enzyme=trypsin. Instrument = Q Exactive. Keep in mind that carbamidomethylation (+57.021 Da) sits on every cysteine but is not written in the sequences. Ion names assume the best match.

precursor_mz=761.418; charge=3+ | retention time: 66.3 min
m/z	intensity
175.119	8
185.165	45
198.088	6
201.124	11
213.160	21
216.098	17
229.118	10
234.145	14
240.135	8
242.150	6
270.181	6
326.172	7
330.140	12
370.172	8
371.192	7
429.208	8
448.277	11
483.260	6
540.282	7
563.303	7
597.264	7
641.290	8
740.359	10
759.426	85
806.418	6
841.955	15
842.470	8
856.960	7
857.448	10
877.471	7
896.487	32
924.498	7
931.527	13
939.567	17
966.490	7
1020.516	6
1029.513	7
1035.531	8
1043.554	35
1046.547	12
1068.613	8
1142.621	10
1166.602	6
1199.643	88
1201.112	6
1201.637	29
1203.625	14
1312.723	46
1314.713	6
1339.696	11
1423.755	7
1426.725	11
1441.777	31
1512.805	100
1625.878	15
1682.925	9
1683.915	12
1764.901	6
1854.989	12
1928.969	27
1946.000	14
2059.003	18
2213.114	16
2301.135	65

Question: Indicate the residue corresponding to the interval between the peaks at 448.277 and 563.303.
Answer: The spacing of 115.026 matches aspartate (D), whose residue mass is 115.027.

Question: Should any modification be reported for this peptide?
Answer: No, none.

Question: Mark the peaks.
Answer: y2 234.145; y4 448.277; y5 563.303; y7 759.426; y8 896.487; y9 1043.554; y10 1142.621; y11 1199.643; y12 1312.723; y13 1441.777; y14 1512.805; y15 1625.878; y16 1682.925; y16++ 841.955; y17++ 877.471; y18 1854.989; b2 213.160; b3 270.181; y13-H2O 1423.755; a2 185.165; internal IS 201.124; internal AGI 242.150; internal GIAE 371.192; y16 isotope 1683.915

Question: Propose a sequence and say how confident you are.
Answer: VLGSATAGIAEIGVFHPVDTISK 0.99
Probably co-isolated: SQNVPIDWEVVEVSGVESETGKSHGVDEAVESLKR, 5+, precursor 759.98. Ions: y1 175.119; b2 216.098; b3 330.140; b4 429.208; y8 931.527; y9 1046.547; y12 1339.696; y13 1426.725; y18 1928.969; y22 2301.135